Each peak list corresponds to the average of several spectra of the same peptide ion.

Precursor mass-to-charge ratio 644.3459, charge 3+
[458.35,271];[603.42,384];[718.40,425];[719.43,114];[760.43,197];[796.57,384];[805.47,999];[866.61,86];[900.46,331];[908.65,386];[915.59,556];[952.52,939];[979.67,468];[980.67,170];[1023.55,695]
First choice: LTRPVEVIAFSDEEGIR, probability 90%
Matched intensity: 72%
Bond coverage: 5 of 16
Fragment ions:
mz,ion
603.42,y5
718.40,y6
805.47,y7
952.52,y8
1023.55,y9
908.65,b8
979.67,b9
719.43,y6 isotope
980.67,b9 isotope

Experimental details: The sample originates from Zea mays. Fragmented by HCD. MS2 resolution: low (0.5 m/z tolerance).